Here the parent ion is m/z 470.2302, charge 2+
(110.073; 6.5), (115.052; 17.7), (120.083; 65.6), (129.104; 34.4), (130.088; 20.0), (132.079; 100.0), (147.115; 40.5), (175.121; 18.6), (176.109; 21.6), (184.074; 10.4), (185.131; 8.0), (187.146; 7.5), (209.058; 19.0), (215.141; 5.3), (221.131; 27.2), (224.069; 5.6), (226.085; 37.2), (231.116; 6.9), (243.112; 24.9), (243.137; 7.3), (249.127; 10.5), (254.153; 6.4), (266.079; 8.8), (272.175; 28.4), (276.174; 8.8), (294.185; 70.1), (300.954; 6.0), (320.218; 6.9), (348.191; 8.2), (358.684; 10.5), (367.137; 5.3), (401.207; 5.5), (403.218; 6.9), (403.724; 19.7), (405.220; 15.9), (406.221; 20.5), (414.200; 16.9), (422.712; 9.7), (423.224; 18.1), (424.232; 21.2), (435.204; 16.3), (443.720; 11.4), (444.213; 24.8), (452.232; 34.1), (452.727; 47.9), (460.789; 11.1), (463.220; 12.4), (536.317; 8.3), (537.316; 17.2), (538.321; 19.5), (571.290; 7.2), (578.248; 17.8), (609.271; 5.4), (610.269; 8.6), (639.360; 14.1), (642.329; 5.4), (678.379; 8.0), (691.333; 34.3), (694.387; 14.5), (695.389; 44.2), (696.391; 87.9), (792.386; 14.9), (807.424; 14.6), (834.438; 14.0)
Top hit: FTLDDGSGK
Probability correct: 0.99
Calculated monoisotopic mass: 938.4345 Da
Peak assignments:
147.12,y1
348.19,y4
463.22,y5
578.25,y6
691.33,y7
792.39,y8
249.13,b2
129.10,y1-H2O
130.09,y1-NH3
231.12,b2-H2O
221.13,a2
120.08,immonium F

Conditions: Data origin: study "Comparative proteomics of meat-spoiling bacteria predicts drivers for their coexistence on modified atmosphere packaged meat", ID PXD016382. Sample conditions: material: bacterial cells; medium: meat simulation medium; time: exponential growth phase. Digested with trypsin. Spectra were acquired by HCD fragmentation; the instrument was Q Exactive HF-X.